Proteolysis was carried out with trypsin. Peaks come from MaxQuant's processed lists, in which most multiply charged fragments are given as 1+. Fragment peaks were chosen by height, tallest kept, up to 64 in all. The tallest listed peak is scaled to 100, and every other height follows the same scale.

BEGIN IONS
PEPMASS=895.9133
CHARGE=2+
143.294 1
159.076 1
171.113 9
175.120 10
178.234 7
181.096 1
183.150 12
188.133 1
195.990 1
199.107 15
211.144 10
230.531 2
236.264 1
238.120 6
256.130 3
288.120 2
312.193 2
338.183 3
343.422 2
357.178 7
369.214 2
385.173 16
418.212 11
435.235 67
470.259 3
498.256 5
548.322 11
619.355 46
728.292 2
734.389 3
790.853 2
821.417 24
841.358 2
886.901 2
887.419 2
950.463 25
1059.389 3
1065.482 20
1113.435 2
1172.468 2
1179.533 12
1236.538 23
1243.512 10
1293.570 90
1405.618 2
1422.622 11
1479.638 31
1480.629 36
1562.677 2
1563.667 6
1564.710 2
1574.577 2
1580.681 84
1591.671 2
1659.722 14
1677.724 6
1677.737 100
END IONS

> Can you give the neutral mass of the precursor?
Subtract 1.00728 from the m/z and multiply the result by 2: 1789.812 Da.

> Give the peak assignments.
  175.120 y1 +R
  338.183 y2 +Y
  435.235 y3 +P
  548.322 y4 +L
  619.355 y5 +A
  734.389 y6 +D
  821.417 y7 +S
  950.463 y8 +E
  1065.482 y9 +D
  1179.533 y10 +N
  1236.538 y11 +G
  1293.570 y12 +G
  1422.622 y13 +E
  1479.638 y14 +G
  1580.681 y15 +T
  790.853 y15^2
  1677.737 y16 +P
  211.144 b2 +IP
  312.193 b3 +T
  369.214 b4 +G
  498.256 b5 +E
  841.358 b9
  1172.468 b12 +ESD
  1243.512 b13 +A
  418.212 y3-NH3
  1562.677 y15-H2O
  1563.667 y15-NH3
  1659.722 y16-H2O
  183.150 a2
  470.259 a5
  886.901 precursor-H2O^2
  159.076 internal TG
  171.113 internal PT-CO
  181.096 internal PT-H2O
  199.107 internal PT
  238.120 internal PTG-H2O
  256.130 internal PTG
  288.120 internal TGE
  385.173 internal PTGE

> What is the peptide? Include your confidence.
1. IPTGEGGNDESDALPYR [very high, 99%]